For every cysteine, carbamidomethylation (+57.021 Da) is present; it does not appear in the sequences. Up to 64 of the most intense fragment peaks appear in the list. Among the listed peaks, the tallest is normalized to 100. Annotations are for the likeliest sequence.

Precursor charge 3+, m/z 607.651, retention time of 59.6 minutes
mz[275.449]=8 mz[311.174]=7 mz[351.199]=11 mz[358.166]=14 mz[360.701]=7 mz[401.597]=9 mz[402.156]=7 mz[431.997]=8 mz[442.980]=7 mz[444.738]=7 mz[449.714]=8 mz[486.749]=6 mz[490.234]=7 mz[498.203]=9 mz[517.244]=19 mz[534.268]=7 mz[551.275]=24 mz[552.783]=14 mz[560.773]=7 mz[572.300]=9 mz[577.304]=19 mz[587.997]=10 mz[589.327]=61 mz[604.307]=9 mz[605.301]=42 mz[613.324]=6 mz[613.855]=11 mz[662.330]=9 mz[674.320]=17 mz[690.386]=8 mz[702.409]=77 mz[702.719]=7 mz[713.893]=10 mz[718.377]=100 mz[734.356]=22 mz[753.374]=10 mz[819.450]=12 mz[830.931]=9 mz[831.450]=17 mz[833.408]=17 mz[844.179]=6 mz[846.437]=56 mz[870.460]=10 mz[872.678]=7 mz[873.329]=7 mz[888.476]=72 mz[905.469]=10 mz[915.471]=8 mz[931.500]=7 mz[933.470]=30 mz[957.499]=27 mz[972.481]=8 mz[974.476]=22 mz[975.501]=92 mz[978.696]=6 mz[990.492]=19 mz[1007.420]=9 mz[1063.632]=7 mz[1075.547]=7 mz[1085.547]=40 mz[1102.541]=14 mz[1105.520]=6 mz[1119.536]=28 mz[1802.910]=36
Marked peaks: 402.156: QSGE internal | 444.738: y8(2+) | 486.749: b9-H2O(2+) | 517.244: b4-NH3 | 534.268: b4 | 551.275: b10-H2O(2+) | 572.300: y5-NH3 | 577.304: a5 | 589.327: y5 | 605.301: b5 | 674.320: b12(2+) | 690.386: a6 | 702.409: y6 | 718.377: b6 | 831.450: y7 | 846.437: b7 | 870.460: y8-H2O | 888.476: y8 | 915.471: b8-H2O | 933.470: b8 | 957.499: y9-H2O | 972.481: b9-H2O | 975.501: y9 | 990.492: b9 | 1085.547: y10-H2O | 1119.536: b10
Likeliest peptide: ERFTALQSGEIDVLSR (98%)
PTMs: none; Monoisotopic mass: 1819.9428 Da; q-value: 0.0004; Neutral mass: 1819.931 Da; Residues whose order the peaks leave open: E1-T4, V13-R16

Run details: Proteins were proteolysed with trypsin. Measurements were performed with timsTOF Pro as the instrument.